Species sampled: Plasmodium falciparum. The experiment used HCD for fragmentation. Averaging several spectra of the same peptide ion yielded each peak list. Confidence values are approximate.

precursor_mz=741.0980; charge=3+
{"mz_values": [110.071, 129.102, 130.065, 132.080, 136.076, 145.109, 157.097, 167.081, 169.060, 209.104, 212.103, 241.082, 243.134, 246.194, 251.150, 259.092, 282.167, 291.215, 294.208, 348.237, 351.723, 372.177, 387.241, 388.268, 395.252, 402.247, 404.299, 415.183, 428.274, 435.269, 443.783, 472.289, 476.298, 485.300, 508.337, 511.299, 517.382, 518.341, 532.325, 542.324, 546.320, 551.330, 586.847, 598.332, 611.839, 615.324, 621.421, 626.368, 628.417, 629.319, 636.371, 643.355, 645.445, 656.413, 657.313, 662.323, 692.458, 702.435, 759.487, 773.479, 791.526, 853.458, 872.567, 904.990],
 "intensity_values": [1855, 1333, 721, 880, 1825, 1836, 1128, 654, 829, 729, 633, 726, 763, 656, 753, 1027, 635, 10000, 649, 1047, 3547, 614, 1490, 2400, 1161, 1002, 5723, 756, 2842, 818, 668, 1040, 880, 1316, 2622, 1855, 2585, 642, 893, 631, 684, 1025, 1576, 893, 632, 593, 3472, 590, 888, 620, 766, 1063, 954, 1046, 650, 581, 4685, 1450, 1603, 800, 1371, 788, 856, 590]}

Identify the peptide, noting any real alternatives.
(itraq4)-HILLAVANDEELNQLLK(itraq4) (prob. 0.99)

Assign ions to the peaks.
Imm-H at 110.07, intact tag at 145.11, int EE-H2O at 241.08, int EL at 243.13, int EE at 259.09, b1+ at 282.17, y1+ at 291.22, int EEL at 372.18, b2+ at 395.25, y2+ at 404.30, y6-NH3++ at 428.27, b3+ at 508.34, y3+ at 517.38, b9++ at 546.32, b4+ at 621.42, y4-NH3+ at 628.42, y4+ at 645.45, b5+ at 692.46, y5+ at 759.49, b6+ at 791.53, y6+ at 872.57

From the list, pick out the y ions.
y1, y2, y3, y4, y5 and y6.